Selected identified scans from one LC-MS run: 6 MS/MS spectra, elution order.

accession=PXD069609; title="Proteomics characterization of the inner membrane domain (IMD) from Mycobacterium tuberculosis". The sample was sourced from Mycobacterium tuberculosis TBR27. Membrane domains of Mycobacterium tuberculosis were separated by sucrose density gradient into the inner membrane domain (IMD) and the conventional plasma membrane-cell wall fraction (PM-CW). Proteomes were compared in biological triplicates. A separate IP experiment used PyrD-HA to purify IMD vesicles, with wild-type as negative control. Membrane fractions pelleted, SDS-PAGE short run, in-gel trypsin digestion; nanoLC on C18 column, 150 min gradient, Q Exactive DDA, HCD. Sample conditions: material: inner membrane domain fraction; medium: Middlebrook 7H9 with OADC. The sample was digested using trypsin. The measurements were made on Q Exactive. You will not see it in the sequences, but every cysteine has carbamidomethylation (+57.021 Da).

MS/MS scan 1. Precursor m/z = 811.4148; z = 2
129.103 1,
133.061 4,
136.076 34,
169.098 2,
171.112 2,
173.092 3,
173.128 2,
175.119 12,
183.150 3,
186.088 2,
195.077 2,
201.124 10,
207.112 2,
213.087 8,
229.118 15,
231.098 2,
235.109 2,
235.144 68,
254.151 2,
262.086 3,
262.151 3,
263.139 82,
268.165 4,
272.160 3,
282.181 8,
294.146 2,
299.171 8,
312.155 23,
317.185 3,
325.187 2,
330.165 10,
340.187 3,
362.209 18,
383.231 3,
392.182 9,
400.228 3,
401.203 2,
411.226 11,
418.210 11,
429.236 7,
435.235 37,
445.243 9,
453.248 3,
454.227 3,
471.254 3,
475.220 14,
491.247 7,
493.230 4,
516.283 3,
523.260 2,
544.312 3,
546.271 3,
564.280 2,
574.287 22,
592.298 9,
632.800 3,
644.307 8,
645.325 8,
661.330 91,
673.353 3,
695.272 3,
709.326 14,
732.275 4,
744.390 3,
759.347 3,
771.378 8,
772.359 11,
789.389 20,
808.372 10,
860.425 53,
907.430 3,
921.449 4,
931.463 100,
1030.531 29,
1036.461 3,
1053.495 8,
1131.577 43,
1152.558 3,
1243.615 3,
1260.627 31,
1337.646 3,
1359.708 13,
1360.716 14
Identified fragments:
m/z 175.119: y1 +R
m/z 435.235: y3 +PY
m/z 564.280: y4 +E
m/z 661.330: y5 +P
m/z 789.389: y6 +Q
m/z 860.425: y7 +A
m/z 931.463: y8 +A
m/z 1030.531: y9 +V
m/z 1131.577: y10 +T
m/z 1260.627: y11 +E
m/z 263.139: b2 +VY
m/z 362.209: b3 +V
m/z 491.247: b4 +E
m/z 592.298: b5 +T
m/z 418.210: y3-NH3
m/z 546.271: y4-H2O
m/z 644.307: y5-NH3
m/z 771.378: y6-H2O
m/z 772.359: y6-NH3
m/z 574.287: b5-H2O
m/z 673.353: b6-H2O
m/z 744.390: b7-H2O
m/z 235.144: a2
m/z 171.112: int(VA)
m/z 173.128: int(TV-CO)
m/z 201.124: int(TV)
m/z 213.087: int(ET-H2O)
m/z 229.118: int(VE)
m/z 231.098: int(ET)
m/z 254.151: int(TVA-H2O)
m/z 272.160: int(TVA)
m/z 312.155: int(VET-H2O)
m/z 330.165: int(VET)
m/z 392.182: int(YVE)
m/z 401.203: int(ETVA)
m/z 429.236: int(VETV)
m/z 493.230: int(YVET)
m/z 136.076: Imm-Y
Sequence: VYVETVAAQPEPYR (near certain)

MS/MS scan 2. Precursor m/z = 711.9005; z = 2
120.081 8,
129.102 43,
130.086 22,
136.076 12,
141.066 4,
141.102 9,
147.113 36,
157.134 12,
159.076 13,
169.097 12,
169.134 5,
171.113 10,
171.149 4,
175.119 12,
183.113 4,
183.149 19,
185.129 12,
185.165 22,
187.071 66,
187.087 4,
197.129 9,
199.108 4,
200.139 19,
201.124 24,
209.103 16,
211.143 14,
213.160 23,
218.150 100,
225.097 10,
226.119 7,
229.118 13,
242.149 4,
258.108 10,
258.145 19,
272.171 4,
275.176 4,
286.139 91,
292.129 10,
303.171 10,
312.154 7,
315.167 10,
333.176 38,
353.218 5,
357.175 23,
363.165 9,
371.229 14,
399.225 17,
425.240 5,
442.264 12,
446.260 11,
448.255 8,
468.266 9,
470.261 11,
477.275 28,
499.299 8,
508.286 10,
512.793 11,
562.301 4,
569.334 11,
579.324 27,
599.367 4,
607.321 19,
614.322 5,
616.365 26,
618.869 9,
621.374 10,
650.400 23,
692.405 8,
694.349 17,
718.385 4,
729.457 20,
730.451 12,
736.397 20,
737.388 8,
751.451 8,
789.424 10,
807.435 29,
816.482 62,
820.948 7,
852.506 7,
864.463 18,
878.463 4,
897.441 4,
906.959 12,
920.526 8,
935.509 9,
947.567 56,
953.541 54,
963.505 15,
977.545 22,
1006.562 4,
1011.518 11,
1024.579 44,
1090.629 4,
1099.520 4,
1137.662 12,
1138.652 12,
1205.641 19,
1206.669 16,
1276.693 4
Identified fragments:
m/z 147.113: y1 +K
m/z 218.150: y2 +A
m/z 333.176: y3 +D
m/z 446.260: y4 +L
m/z 616.365: y6 +GL
m/z 729.457: y7 +L
m/z 816.482: y8 +S
m/z 953.541: y9 +H
m/z 477.275: y9 2+
m/z 1024.579: y10 +A
m/z 512.793: y10 2+
m/z 1137.662: y11 +L
m/z 569.334: y11 2+
m/z 618.869: y12 2+ +V
m/z 187.071: b2 +GE
m/z 286.139: b3 +V
m/z 399.225: b4 +L
m/z 470.261: b5 +A
m/z 607.321: b6 +H
m/z 694.349: b7 +S
m/z 807.435: b8 +L
m/z 864.463: b9 +G
m/z 977.545: b10 +L
m/z 1090.629: b11 +L
m/z 1205.641: b12 +D
m/z 1276.693: b13 +A
m/z 129.102: y1-H2O
m/z 130.086: y1-NH3
m/z 200.139: y2-H2O
m/z 201.124: y2-NH3
m/z 315.167: y3-H2O
m/z 468.266: y9-H2O 2+
m/z 1006.562: y10-H2O
m/z 789.424: b8-H2O
m/z 159.076: a2
m/z 258.145: a3
m/z 371.229: a4
m/z 442.264: a5
m/z 579.324: a6
m/z 157.134: int(LA-CO)
m/z 171.113: int(LG)
m/z 185.129: int(LA)
m/z 185.165: int(VL-CO)
m/z 209.103: int(AH)
m/z 213.160: int(VL)
m/z 225.097: int(HS)
m/z 229.118: int(EV)
m/z 730.451: y7 iso1
m/z 1138.652: y11 iso1
Sequence: GEVLAHSLGLLDAK (near certain)

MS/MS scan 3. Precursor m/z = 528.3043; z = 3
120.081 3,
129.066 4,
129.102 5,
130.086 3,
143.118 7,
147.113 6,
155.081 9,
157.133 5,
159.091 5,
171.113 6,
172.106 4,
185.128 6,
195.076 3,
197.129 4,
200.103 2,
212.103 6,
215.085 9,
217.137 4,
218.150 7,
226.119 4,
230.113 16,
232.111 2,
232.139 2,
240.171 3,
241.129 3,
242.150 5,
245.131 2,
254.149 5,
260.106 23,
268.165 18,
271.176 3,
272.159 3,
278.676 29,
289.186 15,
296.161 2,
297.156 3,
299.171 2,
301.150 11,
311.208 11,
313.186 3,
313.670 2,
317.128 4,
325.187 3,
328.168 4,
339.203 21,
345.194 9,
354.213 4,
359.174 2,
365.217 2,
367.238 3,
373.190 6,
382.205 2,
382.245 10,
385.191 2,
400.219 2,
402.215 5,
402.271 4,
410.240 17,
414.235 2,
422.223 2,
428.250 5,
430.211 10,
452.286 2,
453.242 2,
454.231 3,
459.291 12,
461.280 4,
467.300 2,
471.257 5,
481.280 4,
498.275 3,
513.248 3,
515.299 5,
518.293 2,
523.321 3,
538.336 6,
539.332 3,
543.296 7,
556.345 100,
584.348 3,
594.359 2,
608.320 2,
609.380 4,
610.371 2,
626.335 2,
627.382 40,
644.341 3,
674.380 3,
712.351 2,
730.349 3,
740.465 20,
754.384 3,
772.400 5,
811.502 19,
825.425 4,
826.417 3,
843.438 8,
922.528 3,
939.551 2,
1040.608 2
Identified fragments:
m/z 147.113: y1 +K
m/z 218.150: y2 +A
m/z 289.186: y3 +A
m/z 402.271: y4 +L
m/z 459.291: y5 +G
m/z 556.345: y6 +P
m/z 278.676: y6 2+
m/z 627.382: y7 +A
m/z 740.465: y8 +L
m/z 811.502: y9 +A
m/z 1040.608: y11 +TQ
m/z 129.066: b2 +AG
m/z 260.106: b3 +M
m/z 373.190: b4 +I
m/z 430.211: b5 +G
m/z 543.296: b6 +I
m/z 644.341: b7 +T
m/z 772.400: b8 +Q
m/z 843.438: b9 +A
m/z 129.102: y1-H2O
m/z 130.086: y1-NH3
m/z 271.176: y3-H2O
m/z 272.159: y3-NH3
m/z 922.528: y10-NH3
m/z 626.335: b7-H2O
m/z 754.384: b8-H2O
m/z 825.425: b9-H2O
m/z 826.417: b9-NH3
m/z 232.111: a3
m/z 345.194: a4
m/z 402.215: a5
m/z 515.299: a6
m/z 143.118: int(IG-CO)
m/z 155.081: int(PG)
m/z 157.133: int(AL-CO)
m/z 171.113: int(IG)
m/z 172.106: int(QA-CO)
m/z 185.128: int(AL)
m/z 200.103: int(QA)
m/z 212.103: int(TQ-H2O)
m/z 217.137: int(MI-CO)
m/z 226.119: int(APG)
m/z 230.113: int(TQ)
m/z 242.150: int(GLA)
m/z 245.131: int(MI)
m/z 268.165: int(PGL)
m/z 301.150: int(TQA)
m/z 313.186: int(QAL)
m/z 339.203: int(LAPG)
m/z 359.174: int(GMIG)
m/z 400.219: int(GITQ)
m/z 410.240: int(PGLAA)
m/z 414.235: int(ITQA)
Sequence: AGMIGITQALAPGLAAK (near certain)

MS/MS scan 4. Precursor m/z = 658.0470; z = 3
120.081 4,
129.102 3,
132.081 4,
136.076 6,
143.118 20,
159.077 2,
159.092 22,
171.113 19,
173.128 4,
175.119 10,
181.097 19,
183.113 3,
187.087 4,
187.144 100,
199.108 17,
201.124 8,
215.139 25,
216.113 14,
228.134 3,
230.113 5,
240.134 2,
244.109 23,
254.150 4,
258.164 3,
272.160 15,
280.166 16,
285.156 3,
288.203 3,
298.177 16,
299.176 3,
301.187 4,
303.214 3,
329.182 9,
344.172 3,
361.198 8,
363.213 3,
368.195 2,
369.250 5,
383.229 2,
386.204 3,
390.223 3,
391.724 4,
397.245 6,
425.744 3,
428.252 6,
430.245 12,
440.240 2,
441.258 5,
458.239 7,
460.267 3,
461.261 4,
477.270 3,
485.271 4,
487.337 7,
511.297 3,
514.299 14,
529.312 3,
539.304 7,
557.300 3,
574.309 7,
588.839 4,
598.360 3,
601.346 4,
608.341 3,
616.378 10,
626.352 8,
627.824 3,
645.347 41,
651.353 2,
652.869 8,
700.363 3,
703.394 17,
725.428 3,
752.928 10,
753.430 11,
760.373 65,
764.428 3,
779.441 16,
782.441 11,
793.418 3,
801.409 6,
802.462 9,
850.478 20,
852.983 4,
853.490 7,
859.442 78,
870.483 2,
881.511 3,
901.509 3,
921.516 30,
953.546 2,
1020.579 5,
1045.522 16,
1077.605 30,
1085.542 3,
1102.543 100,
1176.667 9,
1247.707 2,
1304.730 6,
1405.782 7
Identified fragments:
m/z 303.214: y2 +RK
m/z 487.337: y4 +AL
m/z 616.378: y5 +E
m/z 779.441: y6 +Y
m/z 390.223: y6 2+
m/z 850.478: y7 +A
m/z 425.744: y7 2+
m/z 921.516: y8 +A
m/z 461.261: y8 2+
m/z 1020.579: y9 +V
m/z 1077.605: y10 +G
m/z 539.304: y10 2+
m/z 1176.667: y11 +V
m/z 588.839: y11 2+
m/z 1247.707: y12 +A
m/z 1304.730: y13 +G
m/z 652.869: y13 2+
m/z 1405.782: y14 +T
m/z 703.394: y14 2+
m/z 752.928: y15 2+ +V
m/z 802.462: y16 2+ +V
m/z 852.983: y17 2+ +T
m/z 901.509: y18 2+ +P
m/z 601.346: y18 3+
m/z 171.113: b2 +AV
m/z 129.102: y1-H2O
m/z 143.118: a2
m/z 228.134: int(GAV)
m/z 230.113: int(TGA)
m/z 280.166: int(VPT-H2O)
m/z 285.156: int(GAVG)
m/z 298.177: int(VPT)
m/z 299.176: int(GVAA)
m/z 329.182: int(VTGA)
m/z 397.245: int(VPTV)
m/z 136.076: Imm-Y
m/z 753.430: y15 2+ iso1
m/z 853.490: y17 2+ iso1
Sequence: AVPTVVTGAVGVAAYEALRK (near certain)
Probable co-eluting peptide: TLGWVDANVWR (2+), giving y1 175.119, b2 215.139, b3 272.160, y2 361.198, b4 458.239, y3 460.267, b5 557.300, y4 574.309, y5 645.347, y6 760.373, y7 859.442, y8 1045.522, y9 1102.543

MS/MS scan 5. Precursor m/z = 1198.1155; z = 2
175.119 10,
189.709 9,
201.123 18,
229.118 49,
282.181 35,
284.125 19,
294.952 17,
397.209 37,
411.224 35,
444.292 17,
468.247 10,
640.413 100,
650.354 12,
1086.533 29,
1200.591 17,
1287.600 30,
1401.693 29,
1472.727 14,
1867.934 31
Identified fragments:
m/z 175.119: y1 +R
m/z 444.292: y4 +GVI
m/z 640.413: y6 +PV
m/z 1086.533: y11
m/z 1287.600: y13 +SN
m/z 1867.934: y19
m/z 229.118: b2 +VE
m/z 397.209: b4-H2O
m/z 201.123: a2
m/z 282.181: int(LPA)
m/z 284.125: int(PAD)
m/z 468.247: int(PADLA)
Sequence: VEVSLPADLALSNGGGCDPVGVIR (very likely)

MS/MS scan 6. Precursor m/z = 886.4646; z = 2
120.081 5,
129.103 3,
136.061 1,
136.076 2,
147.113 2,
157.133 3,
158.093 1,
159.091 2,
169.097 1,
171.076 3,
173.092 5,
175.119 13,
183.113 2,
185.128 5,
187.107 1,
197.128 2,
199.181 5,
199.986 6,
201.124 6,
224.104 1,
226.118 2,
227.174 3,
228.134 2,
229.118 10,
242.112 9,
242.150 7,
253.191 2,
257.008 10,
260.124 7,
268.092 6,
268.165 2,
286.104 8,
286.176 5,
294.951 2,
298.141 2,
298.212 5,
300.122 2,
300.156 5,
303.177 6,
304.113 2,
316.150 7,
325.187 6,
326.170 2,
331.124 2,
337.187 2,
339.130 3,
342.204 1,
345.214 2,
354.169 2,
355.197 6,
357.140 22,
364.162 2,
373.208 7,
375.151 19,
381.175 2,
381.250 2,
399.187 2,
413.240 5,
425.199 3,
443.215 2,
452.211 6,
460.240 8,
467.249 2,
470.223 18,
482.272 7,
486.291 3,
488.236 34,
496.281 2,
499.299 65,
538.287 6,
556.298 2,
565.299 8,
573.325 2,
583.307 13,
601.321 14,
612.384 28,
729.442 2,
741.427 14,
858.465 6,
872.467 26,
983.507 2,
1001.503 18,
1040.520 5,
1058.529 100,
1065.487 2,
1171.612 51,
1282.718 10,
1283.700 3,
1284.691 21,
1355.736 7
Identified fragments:
m/z 175.119: y1 +R
m/z 303.177: y2 +Q
m/z 499.299: y4 +PV
m/z 612.384: y5 +L
m/z 741.427: y6 +E
m/z 872.467: y7 +M
m/z 1001.503: y8 +E
m/z 1058.529: y9 +G
m/z 1171.612: y10 +L
m/z 1284.691: y11 +L
m/z 1355.736: y12 +A
m/z 229.118: b2 +ID
m/z 316.150: b3 +S
m/z 488.236: b5 +TA
m/z 601.321: b6 +L
m/z 158.093: y1-NH3
m/z 482.272: y4-NH3
m/z 983.507: y8-H2O
m/z 1040.520: y9-H2O
m/z 298.141: b3-H2O
m/z 399.187: b4-H2O
m/z 470.223: b5-H2O
m/z 583.307: b6-H2O
m/z 201.124: a2
m/z 460.240: a5
m/z 573.325: a6
m/z 157.133: int(AL-CO)
m/z 173.092: int(TA)
m/z 185.128: int(AL)
m/z 197.128: int(PV)
m/z 199.181: int(LL-CO)
m/z 227.174: int(LL)
m/z 228.134: int(VQ)
m/z 242.112: int(STA-H2O)
m/z 260.124: int(STA)
m/z 268.165: int(TAL-H2O)
m/z 286.104: int(DST-H2O)
m/z 286.176: int(TAL)
m/z 298.212: int(ALL)
m/z 300.156: int(LGE)
m/z 304.113: int(DST)
m/z 325.187: int(PVQ)
m/z 373.208: int(STAL)
m/z 375.151: int(DSTA)
m/z 413.240: int(LLGE)
Sequence: IDSTALLGEMELPVQR (near certain)